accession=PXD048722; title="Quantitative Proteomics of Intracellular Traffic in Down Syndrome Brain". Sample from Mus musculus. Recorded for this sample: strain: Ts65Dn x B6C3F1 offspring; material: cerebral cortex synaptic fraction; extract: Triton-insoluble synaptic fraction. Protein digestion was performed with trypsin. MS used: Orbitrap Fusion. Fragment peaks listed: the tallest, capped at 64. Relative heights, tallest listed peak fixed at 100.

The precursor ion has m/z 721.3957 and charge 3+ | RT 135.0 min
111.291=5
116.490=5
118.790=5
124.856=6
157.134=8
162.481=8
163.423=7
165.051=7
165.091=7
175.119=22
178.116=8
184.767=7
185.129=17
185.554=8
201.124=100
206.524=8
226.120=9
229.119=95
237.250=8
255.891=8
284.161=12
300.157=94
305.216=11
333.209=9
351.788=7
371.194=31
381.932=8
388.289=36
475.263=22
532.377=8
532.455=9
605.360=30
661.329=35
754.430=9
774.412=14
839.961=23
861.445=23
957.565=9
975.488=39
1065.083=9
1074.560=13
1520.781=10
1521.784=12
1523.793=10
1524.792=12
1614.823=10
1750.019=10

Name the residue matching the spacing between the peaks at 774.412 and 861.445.
Observed 87.033, residue mass 87.032, matched to serine (S).

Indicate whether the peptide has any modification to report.
Yes, list a TMTpro tag on K8.

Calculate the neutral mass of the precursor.
Result 2161.165 Da; calc: (m/z − 1.00728) × 3.

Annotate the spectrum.
157.13 = internal LA-CO; 175.12 = y1; 185.13 = internal LA; 201.12 = a2; 229.12 = b2; 300.16 = b3; 305.22 = tag ion; 371.19 = b4; 475.26 = y4; 532.38 = internal K(+304.21)V; 605.36 = internal GDK(+304.21); 661.33 = y6; 774.41 = y7; 839.96 = y13^2; 861.45 = y8; 975.49 = y9; 1074.56 = y10

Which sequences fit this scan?
DLAALGDK(+304.21)VNSLGETAQR (0.99)

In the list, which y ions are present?
y1, y4, y6, y7, y8, y9, y10 and y13.

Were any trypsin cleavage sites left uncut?
Cleavage was missed after K8, for a total of 1.

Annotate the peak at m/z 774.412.
Peak at m/z 774.412, assigned y7: the last 7 residues (LGETAQR), charge 1+.

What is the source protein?
Spectrin alpha chain, non-erythrocytic 1 (Sptan1, P16546), residues 1281 to 1298.